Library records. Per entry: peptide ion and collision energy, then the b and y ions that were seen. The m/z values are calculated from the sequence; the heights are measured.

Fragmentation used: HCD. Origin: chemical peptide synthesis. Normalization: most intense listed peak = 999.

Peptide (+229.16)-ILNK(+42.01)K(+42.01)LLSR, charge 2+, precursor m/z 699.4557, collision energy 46
1) 175.119=999 (y1)
2) 262.151=250 (y2)
3) 343.254=929 (b1)
4) 370.747=80 (b4(2+))
5) 375.235=140 (y3)
6) 456.338=350 (b2)
7) 488.319=130 (y4)
8) 570.381=310 (b3)
9) 658.425=80 (y5)
10) 740.487=390 (b4)
11) 828.530=50 (y6)
12) 910.592=160 (b5)
13) 942.573=50 (y7)
14) 1055.657=80 (y8)

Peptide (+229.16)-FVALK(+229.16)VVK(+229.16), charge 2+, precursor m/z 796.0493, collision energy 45
1) 376.276=529 (y1)
2) 377.239=999 (b1)
3) 466.339=30 (y4(2+))
4) 475.344=350 (y2)
5) 476.307=729 (b2)
6) 509.347=120 (b5(2+))
7) 522.881=20 (y5(2+))
8) 547.344=949 (b3)
9) 558.399=40 (y6(2+))
10) 558.881=70 (b6(2+))
11) 574.413=260 (y3)
12) 607.934=40 (y7(2+))
13) 660.428=460 (b4)
14) 931.670=190 (y4)
15) 1017.686=460 (b5)
16) 1044.755=100 (y5)
17) 1115.792=150 (y6)
18) 1116.755=210 (b6)
19) 1214.860=70 (y7)
20) 1215.823=90 (b7)

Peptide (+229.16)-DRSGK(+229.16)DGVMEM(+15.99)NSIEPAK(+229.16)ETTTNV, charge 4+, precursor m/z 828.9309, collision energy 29
1) 118.086=30 (y1)
2) 232.129=170 (y2)
3) 333.177=60 (y3)
4) 345.197=90 (b1)
5) 373.217=240 (b6(3+))
6) 468.927=40 (b9(3+))
7) 511.941=180 (b10(3+))
8) 559.322=959 (b6(2+))
9) 560.953=160 (b11(3+))
10) 595.335=150 (y9(2+))
11) 598.967=470 (b12(3+))
12) 627.978=999 (b13(3+))
13) 637.367=100 (b8(2+))
14) 665.673=300 (b14(3+))
15) 702.887=90 (b9(2+))
16) 708.687=769 (b15(3+))
17) 767.408=270 (b10(2+))
18) 840.926=70 (b11(2+))
19) 883.803=60 (b18(3+))
20) 897.948=100 (b12(2+))
21) 926.817=40 (b19(3+))
22) 941.464=210 (b13(2+))
23) 960.500=60 (b20(3+))
24) 998.006=60 (b14(2+))
25) 1021.573=90 (y7)
26) 1062.527=140 (b15(2+))
27) 1117.637=40 (b6)
28) 1189.663=589 (y9)
29) 1318.705=130 (y10)
30) 1431.789=40 (y11)

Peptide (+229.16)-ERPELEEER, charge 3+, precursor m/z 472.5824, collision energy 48
1) 175.119=999 (y1)
2) 258.161=120 (b2(2+))
3) 304.162=689 (y2)
4) 306.687=30 (b3(2+))
5) 359.213=270 (b1)
6) 371.208=450 (b4(2+))
7) 427.750=110 (b5(2+))
8) 433.204=170 (y3)
9) 451.217=20 (y7(2+))
10) 492.272=160 (b6(2+))
11) 515.314=20 (b2)
12) 529.267=20 (y8(2+))
13) 556.793=40 (b7(2+))
14) 562.247=160 (y4)
15) 621.314=10 (b8(2+))
16) 675.331=140 (y5)
17) 741.409=20 (b4)
18) 804.373=60 (y6)
19) 901.426=120 (y7)

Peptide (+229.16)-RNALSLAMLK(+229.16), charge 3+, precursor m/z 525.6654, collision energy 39
1) 193.639=26 (b1(2+))
2) 245.184=13 (y2(2+))
3) 250.661=38 (b2(2+))
4) 286.179=115 (b3(2+))
5) 310.704=26 (y3(2+))
6) 342.721=115 (b4(2+))
7) 376.276=999 (y1)
8) 386.237=487 (b5(2+))
9) 442.779=525 (b6(2+))
10) 478.298=781 (b7(2+))
11) 489.360=833 (y2)
12) 543.818=269 (b8(2+))
13) 571.351=38 (b3)
14) 600.360=77 (b9(2+))
15) 620.400=512 (y3)
16) 684.435=38 (b4)
17) 691.437=448 (y4)
18) 771.467=154 (b5)
19) 804.521=51 (y5)
20) 884.552=77 (b6)
21) 891.553=64 (y6)
22) 955.589=154 (b7)
23) 1004.638=26 (y7)
24) 1086.629=51 (b8)

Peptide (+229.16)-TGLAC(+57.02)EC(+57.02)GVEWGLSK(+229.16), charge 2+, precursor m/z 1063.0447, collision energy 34
1) 331.218=460 (b1)
2) 376.276=779 (y1)
3) 388.239=470 (b2)
4) 463.308=999 (y2)
5) 501.323=889 (b3)
6) 572.361=709 (b4)
7) 576.392=310 (y3)
8) 633.413=949 (y4)
9) 732.391=290 (b5)
10) 819.493=769 (y5)
11) 861.434=370 (b6)
12) 948.535=460 (y6)
13) 1021.464=200 (b7)
14) 1047.604=100 (y7)
15) 1078.486=280 (b8)
16) 1104.625=240 (y8)
17) 1177.554=310 (b9)
18) 1264.656=210 (y9)
19) 1306.597=420 (b10)
20) 1393.698=80 (y10)
21) 1492.676=70 (b11)
22) 1549.698=60 (b12)
23) 1553.729=80 (y11)
24) 1624.766=60 (y12)
25) 1662.782=40 (b13)
26) 1749.814=10 (b14)

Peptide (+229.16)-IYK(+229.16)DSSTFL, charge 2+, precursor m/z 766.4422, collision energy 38
1) 132.102=10 (y1)
2) 279.170=90 (y2)
3) 343.254=340 (b1)
4) 489.805=999 (b4(2+))
5) 506.318=110 (b2)
6) 533.321=150 (b5(2+))
7) 576.837=350 (b6(2+))
8) 627.361=460 (b7(2+))
9) 700.895=190 (b8(2+))
10) 863.576=20 (b3)
11) 978.602=30 (b4)
12) 1026.567=50 (y7)
13) 1065.635=20 (b5)
14) 1152.667=20 (b6)
15) 1189.630=130 (y8)
16) 1253.714=20 (b7)

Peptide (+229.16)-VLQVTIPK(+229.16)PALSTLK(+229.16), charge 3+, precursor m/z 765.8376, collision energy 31
1) 329.239=261 (b1)
2) 376.276=87 (y1)
3) 442.323=130 (b2)
4) 489.360=43 (y2)
5) 570.381=174 (b3)
6) 669.450=869 (b4)
7) 677.440=130 (y4)
8) 706.966=999 (y9(2+))
9) 753.495=130 (b10(2+))
10) 763.508=87 (y10(2+))
11) 770.497=174 (b5)
12) 790.524=87 (y5)
13) 810.037=130 (b11(2+))
14) 814.032=217 (y11(2+))
15) 853.553=43 (b12(2+))
16) 863.566=174 (y12(2+))
17) 883.581=304 (b6)
18) 904.076=43 (b13(2+))
19) 927.595=174 (y13(2+))
20) 958.613=434 (y7)
21) 960.619=87 (b14(2+))
22) 984.137=304 (y14(2+))
23) 1412.924=174 (y9)

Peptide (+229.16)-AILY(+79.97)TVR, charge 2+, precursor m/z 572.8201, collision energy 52
1) 175.119=989 (y1)
2) 274.187=160 (y2)
3) 301.207=999 (b1)
4) 375.235=70 (y3)
5) 414.291=909 (b2)
6) 527.375=500 (b3)
7) 618.265=20 (y4)
8) 731.349=20 (y5)
9) 770.405=60 (b4)
10) 844.433=10 (y6)

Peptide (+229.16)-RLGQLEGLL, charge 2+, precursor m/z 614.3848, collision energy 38
1) 132.102=160 (y1)
2) 245.186=120 (y2)
3) 302.207=20 (y3)
4) 342.721=130 (b4(2+))
5) 386.271=60 (b1)
6) 399.263=110 (b5(2+))
7) 463.785=669 (b6(2+))
8) 492.295=999 (b7(2+))
9) 499.355=10 (b2)
10) 548.837=370 (b8(2+))
11) 556.377=30 (b3)
12) 684.435=50 (b4)
13) 797.519=30 (b5)
14) 926.562=70 (b6)
15) 983.584=160 (b7)
16) 1096.668=20 (b8)

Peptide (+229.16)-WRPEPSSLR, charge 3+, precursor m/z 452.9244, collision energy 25
1) 175.119=500 (y1)
2) 286.679=500 (b2(2+))
3) 399.727=999 (b4(2+))
4) 535.285=250 (b7(2+))
5) 559.320=749 (y5)
6) 591.827=500 (b8(2+))

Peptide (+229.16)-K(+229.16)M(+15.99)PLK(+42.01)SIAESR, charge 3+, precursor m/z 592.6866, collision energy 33
1) 175.119=160 (y1)
2) 262.151=999 (y2)
3) 294.218=130 (b1(2+))
4) 367.735=160 (b2(2+))
5) 391.194=20 (y3)
6) 462.231=70 (y4)
7) 472.804=130 (b4(2+))
8) 521.798=60 (y9(2+))
9) 557.857=200 (b5(2+))
10) 575.315=60 (y5)
11) 587.428=40 (b1)
12) 595.316=20 (y10(2+))
13) 601.373=190 (b6(2+))
14) 657.915=150 (b7(2+))
15) 662.347=210 (y6)
16) 693.433=180 (b8(2+))
17) 757.954=450 (b9(2+))
18) 801.470=60 (b10(2+))
19) 832.452=140 (y7)
20) 945.536=20 (y8)
21) 1042.589=120 (y9)

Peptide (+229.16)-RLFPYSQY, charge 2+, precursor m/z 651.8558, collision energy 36
1) 182.081=400 (y1)
2) 310.140=130 (y2)
3) 372.242=809 (b4(2+))
4) 386.271=519 (b1)
5) 397.172=110 (y3)
6) 453.774=819 (b5(2+))
7) 497.290=849 (b6(2+))
8) 499.355=220 (b2)
9) 560.235=30 (y4)
10) 561.319=999 (b7(2+))
11) 646.424=719 (b3)
12) 657.288=290 (y5)
13) 743.477=110 (b4)
14) 804.356=70 (y6)
15) 906.540=460 (b5)
16) 993.572=470 (b6)
17) 1121.630=100 (b7)

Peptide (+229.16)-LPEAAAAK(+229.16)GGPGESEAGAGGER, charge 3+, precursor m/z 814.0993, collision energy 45
1) 175.119=500 (y1)
2) 304.162=30 (y2)
3) 343.254=999 (b1)
4) 361.183=60 (y3)
5) 418.204=120 (y4)
6) 440.307=40 (b2)
7) 489.242=90 (y5)
8) 546.263=160 (y6)
9) 569.350=240 (b3)
10) 605.882=70 (b8(2+))
11) 617.300=480 (y7)
12) 634.392=30 (b9(2+))
13) 640.387=210 (b4)
14) 662.903=60 (b10(2+))
15) 711.424=190 (b5)
16) 739.940=20 (b12(2+))
17) 746.343=90 (y8)
18) 782.461=130 (b6)
19) 794.400=60 (y15(2+))
20) 804.461=20 (b13(2+))
21) 829.918=40 (y16(2+))
22) 833.375=350 (y9)
23) 847.978=20 (b14(2+))
24) 853.498=70 (b7)
25) 865.437=40 (y17(2+))
26) 900.956=30 (y18(2+))
27) 912.499=20 (b15(2+))
28) 936.474=40 (y19(2+))
29) 962.417=50 (y10)
30) 1000.995=10 (y20(2+))
31) 1019.439=70 (y11)
32) 1040.557=20 (b19(2+))
33) 1049.522=70 (y21(2+))
34) 1116.492=220 (y12)
35) 1173.513=160 (y13)
36) 1230.535=370 (y14)
37) 1587.792=30 (y15)
38) 1658.830=30 (y16)
39) 1729.867=20 (y17)